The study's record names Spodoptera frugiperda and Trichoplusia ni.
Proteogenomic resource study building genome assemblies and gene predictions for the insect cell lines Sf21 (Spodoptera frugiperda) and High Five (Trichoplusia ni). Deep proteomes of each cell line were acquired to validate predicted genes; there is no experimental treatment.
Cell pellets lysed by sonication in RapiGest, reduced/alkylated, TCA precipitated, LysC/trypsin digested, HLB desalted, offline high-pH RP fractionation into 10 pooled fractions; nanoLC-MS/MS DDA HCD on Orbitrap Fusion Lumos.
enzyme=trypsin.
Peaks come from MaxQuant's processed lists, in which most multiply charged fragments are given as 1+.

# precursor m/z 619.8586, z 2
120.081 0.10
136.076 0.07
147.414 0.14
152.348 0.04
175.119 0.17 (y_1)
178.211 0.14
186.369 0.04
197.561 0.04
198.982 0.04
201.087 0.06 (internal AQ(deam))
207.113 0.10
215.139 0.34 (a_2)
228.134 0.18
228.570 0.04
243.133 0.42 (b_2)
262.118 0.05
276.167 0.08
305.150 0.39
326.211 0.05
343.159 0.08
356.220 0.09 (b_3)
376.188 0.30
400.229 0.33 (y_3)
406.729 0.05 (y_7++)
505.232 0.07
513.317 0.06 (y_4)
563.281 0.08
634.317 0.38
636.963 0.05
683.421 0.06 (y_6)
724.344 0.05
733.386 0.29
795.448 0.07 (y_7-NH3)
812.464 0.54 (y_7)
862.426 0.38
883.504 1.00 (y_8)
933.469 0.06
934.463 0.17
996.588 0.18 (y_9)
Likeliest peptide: ELLAQ(deam)GLLPQR
Certainty: 98%
Modifications: deamidation on Q5 | Formula: C55H95N15O17 | Calculated mass: 1237.7030 Da | Precursor mass error: -0.3 ppm | Intensity explained: 50% | Bonds covered: 7 of 10 | Neutral mass: 1237.703 Da | Order not fixed by the main ion series: E1-L2, G6-L7, P9-Q10